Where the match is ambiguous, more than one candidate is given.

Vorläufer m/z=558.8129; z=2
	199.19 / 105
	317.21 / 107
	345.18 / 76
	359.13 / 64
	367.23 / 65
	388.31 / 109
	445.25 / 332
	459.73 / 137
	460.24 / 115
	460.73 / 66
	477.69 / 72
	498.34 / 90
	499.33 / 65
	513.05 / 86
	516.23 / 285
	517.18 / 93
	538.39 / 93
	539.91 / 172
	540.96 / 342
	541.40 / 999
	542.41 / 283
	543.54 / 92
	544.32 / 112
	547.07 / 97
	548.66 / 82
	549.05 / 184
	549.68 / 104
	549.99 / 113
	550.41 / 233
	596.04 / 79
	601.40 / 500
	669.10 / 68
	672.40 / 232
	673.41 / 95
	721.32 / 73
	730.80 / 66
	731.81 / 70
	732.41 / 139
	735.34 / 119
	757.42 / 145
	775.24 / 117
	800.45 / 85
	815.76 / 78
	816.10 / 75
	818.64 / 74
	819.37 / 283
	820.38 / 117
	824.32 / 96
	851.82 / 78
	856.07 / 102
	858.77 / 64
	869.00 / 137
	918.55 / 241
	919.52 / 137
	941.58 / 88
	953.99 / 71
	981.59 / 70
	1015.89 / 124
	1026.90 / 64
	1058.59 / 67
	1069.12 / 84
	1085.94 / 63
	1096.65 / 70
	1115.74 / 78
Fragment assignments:
317.21,y3
388.31,y4
445.25,y5
544.32,y6
601.40,y7
732.41,y8
819.37,y9
918.55,y10
459.73,y10 2+
199.19,b2
516.23,b5
672.40,b7
800.45,b9
367.23,b4-H2O
498.34,b5-H2O
549.68,p-H2O 2+
517.18,b5 isotope
673.41,b7 isotope
820.38,y9 isotope
919.52,y10 isotope
Plausible peptides:
- VVVSMGVGAAAR, 0.99
PTMs: none
Calculated mass: 1115.6121 Da
Error: -0.8 ppm
Explained intensity: 38%
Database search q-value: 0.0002
Species: Bifidobacterium longum
Observed mass: 1115.611 Da
Stretches of unproven order: A10-R12

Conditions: Species listed for the study: Bifidobacterium longum subsp. infantis and Bifidobacterium longum subsp. infantis ATCC 15697 = JCM 1222 = DSM 20088. Digested with trypsin. Acquisition was done on Orbitrap Fusion. Expect fragment mass errors of up to 0.5 m/z.